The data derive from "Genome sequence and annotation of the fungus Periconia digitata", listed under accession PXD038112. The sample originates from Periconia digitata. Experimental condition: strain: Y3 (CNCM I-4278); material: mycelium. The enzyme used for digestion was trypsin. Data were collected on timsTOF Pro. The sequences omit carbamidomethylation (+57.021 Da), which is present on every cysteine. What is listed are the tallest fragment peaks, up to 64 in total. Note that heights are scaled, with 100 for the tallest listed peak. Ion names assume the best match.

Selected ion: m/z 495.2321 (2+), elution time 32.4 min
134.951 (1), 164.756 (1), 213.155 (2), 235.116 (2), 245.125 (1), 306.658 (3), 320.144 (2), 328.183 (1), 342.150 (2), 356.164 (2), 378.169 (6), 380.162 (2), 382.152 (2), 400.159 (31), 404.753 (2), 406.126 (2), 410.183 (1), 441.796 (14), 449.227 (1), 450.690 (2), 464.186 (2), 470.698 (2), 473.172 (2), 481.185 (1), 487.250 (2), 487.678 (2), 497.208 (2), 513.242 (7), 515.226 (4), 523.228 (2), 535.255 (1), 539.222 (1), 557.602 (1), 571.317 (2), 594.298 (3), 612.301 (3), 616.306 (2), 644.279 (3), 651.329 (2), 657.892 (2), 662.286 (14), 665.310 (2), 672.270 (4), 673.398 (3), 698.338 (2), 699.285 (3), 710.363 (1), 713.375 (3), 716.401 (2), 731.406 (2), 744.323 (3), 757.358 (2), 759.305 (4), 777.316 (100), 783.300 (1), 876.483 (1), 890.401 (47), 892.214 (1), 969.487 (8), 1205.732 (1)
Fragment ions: 378.169 (y3+ +PFD) | 515.226 (y4+ +H) | 662.286 (y5+ +F) | 777.316 (y6+ +D) | 890.401 (y7+ +I) | 213.155 (b2+ +VI) | 328.183 (b3+ +D) | 612.301 (b5+ +FH) | 306.658 (b5++) | 497.208 (y4-H2O+) | 644.279 (y5-H2O+) | 759.305 (y6-H2O+) | 380.162 (y6-H2O++) | 594.298 (b5-H2O+) | 235.116 (int. HP) | 245.125 (int. PF) | 400.159 (int. DFH) | 513.242 (int. IDFH)
Peptide: VIDFHPFD
Confidence: 0.99
Mods: none | Monoisotopic mass: 988.4654 Da | Cleavages seen: 5 of 7 | Source protein: Plasma membrane ATPase (PDIGIT_LOCUS4206, A0A9W4U9A9) | Order not shown by the fragments: P6-D8